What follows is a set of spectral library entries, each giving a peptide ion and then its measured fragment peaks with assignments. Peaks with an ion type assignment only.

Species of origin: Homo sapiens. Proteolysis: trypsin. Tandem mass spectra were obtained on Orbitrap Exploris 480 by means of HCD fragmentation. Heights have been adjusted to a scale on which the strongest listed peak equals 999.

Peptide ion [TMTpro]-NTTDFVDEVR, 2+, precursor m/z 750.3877
112.087 108 R-NH3 immonium
120.081 299 F immonium
158.093 221 y1-NH3
175.119 999 y1
274.188 529 y2
305.215 492 whole tag
403.230 495 y3
419.258 150 b1
736.382 164 b4
764.393 521 y6
Estimated confidence: near certain, 99%

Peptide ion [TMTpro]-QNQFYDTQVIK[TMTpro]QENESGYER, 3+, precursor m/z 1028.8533
120.081 495 F immonium
136.076 516 Y immonium
175.119 999 y1
243.109 183 int NQ
305.215 587 whole tag
405.279 231 a1
433.274 758 b1
467.225 130 y3
524.248 178 y4
547.317 422 b2
611.278 583 y5
647.381 163 a3
675.375 729 b3
740.320 162 y6
822.442 566 b4
854.364 536 y7
983.411 330 y8
985.504 269 b5
993.013 144 y14^2+
1100.534 415 b6
1111.466 430 y9
1201.573 121 b7
1329.645 134 b8
1543.774 343 y10
1656.858 246 y11
Estimated confidence: near certain, 99%

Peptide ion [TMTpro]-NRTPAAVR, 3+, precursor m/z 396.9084
112.087 198 R-NH3 immonium
157.109 54 y1-H2O
158.093 218 y1-NH3
169.097 57 int PA
171.113 51 int AV
175.119 999 y1
240.134 105 int PAA
257.161 134 y5^2+
274.187 70 y2
305.215 105 whole tag
345.225 75 y3
416.262 128 y4
419.258 86 b1
422.752 59 b5^2+
458.270 59 b6^2+
496.287 55 y5-NH3
513.314 501 y5
558.332 72 b2-NH3
614.362 151 y6
753.437 58 y7-NH3
Estimated confidence: near certain, 99%

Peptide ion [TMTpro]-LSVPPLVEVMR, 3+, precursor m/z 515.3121
175.119 456 y1
183.149 353 int PL-CO
211.144 334 int PL
229.118 158 int VE
289.133 221 y2-NH3
305.214 451 whole tag
390.305 243 a1
405.227 239 y3
418.298 832 b1
487.320 494 b2-H2O
505.331 999 b2
534.270 251 y4
576.404 283 a3
586.389 219 b3-H2O
604.400 717 b3
633.339 597 y5
746.424 431 y6
843.477 963 y7
Estimated confidence: near certain, 99%

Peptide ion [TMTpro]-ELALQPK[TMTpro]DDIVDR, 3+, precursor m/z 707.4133
112.087 127 R-NH3 immonium
158.093 141 y1-NH3
175.119 999 y1
305.215 471 whole tag
406.262 133 a1
434.257 262 b1
502.299 377 y4
519.346 128 a2
547.341 200 b2
617.325 350 y5
618.376 356 b3
731.464 163 b4
760.415 116 int PK[TMTpro]DD
859.520 145 b5
1261.709 211 y8
Estimated confidence: near certain, 99%